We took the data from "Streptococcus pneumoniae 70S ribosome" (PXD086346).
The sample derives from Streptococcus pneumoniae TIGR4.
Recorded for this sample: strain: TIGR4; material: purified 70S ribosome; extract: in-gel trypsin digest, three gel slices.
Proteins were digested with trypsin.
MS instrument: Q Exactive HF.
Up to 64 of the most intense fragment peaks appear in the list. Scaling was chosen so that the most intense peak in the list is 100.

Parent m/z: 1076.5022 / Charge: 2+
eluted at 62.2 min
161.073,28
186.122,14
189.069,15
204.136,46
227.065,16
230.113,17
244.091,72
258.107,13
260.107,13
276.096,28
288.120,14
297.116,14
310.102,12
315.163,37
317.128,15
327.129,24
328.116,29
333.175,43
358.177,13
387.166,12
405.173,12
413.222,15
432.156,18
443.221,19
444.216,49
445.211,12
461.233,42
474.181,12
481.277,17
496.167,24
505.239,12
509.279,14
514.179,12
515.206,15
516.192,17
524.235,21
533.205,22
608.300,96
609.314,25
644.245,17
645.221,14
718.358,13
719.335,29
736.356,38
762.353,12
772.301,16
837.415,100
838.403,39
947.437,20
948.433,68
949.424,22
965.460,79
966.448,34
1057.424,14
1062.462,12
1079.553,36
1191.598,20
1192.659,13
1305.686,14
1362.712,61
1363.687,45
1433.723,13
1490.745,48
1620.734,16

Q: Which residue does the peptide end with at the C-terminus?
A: Residue: lysine (K).

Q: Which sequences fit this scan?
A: GMQDTEGAGNLIQTQFQEGK (almost certain, 99%)

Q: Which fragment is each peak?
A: y7 (837.415), y5 (608.300), y8 (965.460), internal-QD (244.091), y8-NH3 (948.433), y12 (1362.712), y4-NH3 (444.216), y14 (1490.745), y2 (204.136), y3 (333.175), y4 (461.233), y6 (736.356), y3-H2O (315.163), y6-NH3 (719.335), a2 (161.073), b5 (533.205), y4-H2O (443.221), b4 (432.156), internal-QT (230.113), b6-H2O (644.245), b8-H2O (772.301), b2 (189.069), b3 (317.128), y11 (1305.686), internal-TEG (288.120), y2-H2O (186.122), b11-NH3 (1057.424), b6-NH3 (645.221), y6-H2O (718.358), internal-QE (258.107), y13 (1433.723), internal-MQ (260.107), internal-QDTE (474.181), internal-FQE-H2O (387.166), internal-FQE (405.173), internal-QTQF (505.239)

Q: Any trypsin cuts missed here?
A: Count: 0.